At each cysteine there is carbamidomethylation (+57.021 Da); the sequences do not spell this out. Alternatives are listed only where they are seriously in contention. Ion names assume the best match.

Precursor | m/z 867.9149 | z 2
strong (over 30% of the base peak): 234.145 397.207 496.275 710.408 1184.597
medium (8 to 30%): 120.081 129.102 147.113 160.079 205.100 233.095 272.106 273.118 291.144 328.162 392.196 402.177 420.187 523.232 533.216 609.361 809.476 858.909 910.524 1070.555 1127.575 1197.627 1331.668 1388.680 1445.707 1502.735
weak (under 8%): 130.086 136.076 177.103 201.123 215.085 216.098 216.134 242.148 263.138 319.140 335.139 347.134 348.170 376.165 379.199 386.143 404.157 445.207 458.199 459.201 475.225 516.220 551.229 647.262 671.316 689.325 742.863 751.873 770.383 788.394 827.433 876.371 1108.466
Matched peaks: 120.081 = immonium F; 129.102 = y1-H2O+; 130.086 = y1-NH3+; 136.076 = immonium Y; 147.113 = y1+; 201.123 = internal TV; 205.100 = a2+; 215.085 = b2-H2O+; 216.098 = internal TGG; 216.134 = y2-H2O+; 233.095 = b2+; 234.145 = y2+; 263.138 = internal VY; 272.106 = b3-H2O+; 273.118 = internal TGGG; 319.140 = internal GGGF; 347.134 = b4+; 376.165 = a5+; 379.199 = y3-H2O+; 397.207 = y3+; 404.157 = b5+; 496.275 = y4+; 523.232 = a6+; 533.216 = b6-H2O+; 551.229 = b6+; 609.361 = y5+; 647.262 = b8-H2O+; 710.408 = y6+; 742.863 = y15-H2O++; 751.873 = y15++; 809.476 = y7+; 858.909 = precursor-H2O++; 910.524 = y8+; 1070.555 = y9+; 1127.575 = y10+; 1184.597 = y11+; 1331.668 = y12+; 1388.680 = y13+; 1445.707 = y14+; 1502.735 = y15+
Putative peptide: MTGGGFGGCTVTLVYSK
Posterior probability: 99%
Formula: C75H119N19O24S2
Precursor mass error: +2.1 ppm
Intensity explained: 79%
Bonds covered: 15 of 16
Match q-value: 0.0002
Protein's organism: Psylliodes chrysocephalus
Residues whose order the peaks leave open: M1-T2

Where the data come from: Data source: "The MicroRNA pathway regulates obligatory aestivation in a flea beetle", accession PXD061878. Species of origin: Psylliodes chrysocephalus. Experimental condition: material: whole body, adult females (pool of 4). The digesting enzyme was trypsin. Note that the data were acquired on Q Exactive with HCD fragmentation.